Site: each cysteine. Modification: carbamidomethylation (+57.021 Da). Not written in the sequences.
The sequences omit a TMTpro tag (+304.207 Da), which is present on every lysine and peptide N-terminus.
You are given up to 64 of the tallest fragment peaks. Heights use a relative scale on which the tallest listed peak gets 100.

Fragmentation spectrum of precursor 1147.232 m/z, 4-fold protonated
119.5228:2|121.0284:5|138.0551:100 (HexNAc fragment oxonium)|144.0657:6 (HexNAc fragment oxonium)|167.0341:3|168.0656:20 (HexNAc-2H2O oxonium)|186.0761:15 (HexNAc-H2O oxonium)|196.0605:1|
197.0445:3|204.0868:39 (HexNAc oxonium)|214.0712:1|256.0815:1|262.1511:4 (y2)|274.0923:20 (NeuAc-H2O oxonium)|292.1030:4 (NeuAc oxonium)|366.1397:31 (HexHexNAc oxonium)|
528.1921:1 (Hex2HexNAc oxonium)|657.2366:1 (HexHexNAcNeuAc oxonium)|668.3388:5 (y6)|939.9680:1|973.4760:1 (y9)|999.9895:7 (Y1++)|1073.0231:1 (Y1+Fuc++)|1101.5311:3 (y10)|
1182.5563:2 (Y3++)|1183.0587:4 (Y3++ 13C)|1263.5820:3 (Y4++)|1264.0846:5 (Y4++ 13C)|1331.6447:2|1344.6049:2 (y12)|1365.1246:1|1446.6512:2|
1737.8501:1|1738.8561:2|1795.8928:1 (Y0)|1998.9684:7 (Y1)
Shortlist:
1) FEN(HexNAc6Hex7Fuc1NeuAc1)QTGFPPPDSR [90%]
Matched intensity: 92%
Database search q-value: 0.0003
Stretches of unproven order: E2-N3, T5-F7, P8-D11, S12-R13

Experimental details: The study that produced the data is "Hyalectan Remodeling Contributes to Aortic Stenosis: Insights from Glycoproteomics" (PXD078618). Derived from Homo sapiens. Conditions of this sample: material: aortic valve leaflet; extract: guanidine HCl extract, glycopeptide enriched (HILIC-Z); multiplexed groups: control valve, noncalcified and calcified regions of diseased valve, pooled reference. Proteolytic enzyme: trypsin. Run on Orbitrap Ascend, fragmented with HCD.